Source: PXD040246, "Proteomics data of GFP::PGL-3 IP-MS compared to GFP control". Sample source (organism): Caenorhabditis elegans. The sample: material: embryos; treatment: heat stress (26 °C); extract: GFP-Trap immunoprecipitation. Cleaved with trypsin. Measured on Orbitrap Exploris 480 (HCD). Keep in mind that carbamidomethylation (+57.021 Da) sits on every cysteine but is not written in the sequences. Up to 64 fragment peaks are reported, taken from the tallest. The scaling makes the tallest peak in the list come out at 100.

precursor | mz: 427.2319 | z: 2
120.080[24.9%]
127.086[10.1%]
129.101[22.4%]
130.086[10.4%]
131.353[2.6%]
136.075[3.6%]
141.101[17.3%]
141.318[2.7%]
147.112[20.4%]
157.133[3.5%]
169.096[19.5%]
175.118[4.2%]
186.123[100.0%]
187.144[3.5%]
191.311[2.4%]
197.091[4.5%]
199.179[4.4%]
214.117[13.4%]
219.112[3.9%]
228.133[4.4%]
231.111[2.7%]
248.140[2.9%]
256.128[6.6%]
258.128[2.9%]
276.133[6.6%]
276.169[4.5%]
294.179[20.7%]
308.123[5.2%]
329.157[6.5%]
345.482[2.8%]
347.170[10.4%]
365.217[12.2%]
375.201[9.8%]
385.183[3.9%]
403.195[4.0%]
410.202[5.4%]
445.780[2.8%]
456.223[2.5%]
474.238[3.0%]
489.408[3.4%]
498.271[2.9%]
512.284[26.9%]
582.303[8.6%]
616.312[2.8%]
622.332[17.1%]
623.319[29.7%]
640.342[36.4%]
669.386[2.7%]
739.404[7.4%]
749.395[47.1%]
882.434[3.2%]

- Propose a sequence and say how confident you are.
  NVQFAFK, probability 99%

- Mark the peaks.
  Imm-F: 120.080
y1-H2O+: 129.101
y1-NH3+: 130.086
y1+: 147.112
a2+: 186.123
b2-NH3+: 197.091
b2+: 214.117
int. FA: 219.112
int. VQ: 228.133
int. QF-CO: 248.140
int. QF: 276.133
y2-H2O+: 276.169
y2+: 294.179
int. QFA: 347.170
y3+: 365.217
int. VQF: 375.201
y4+: 512.284
y5-NH3+: 623.319
y5+: 640.342
y6+: 739.404

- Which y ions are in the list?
  y1, y2, y3, y4, y5 and y6.

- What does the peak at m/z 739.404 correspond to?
  The m/z 739.404 peak is y6+, meaning the last 6 residues (VQFAFK), charge 1+.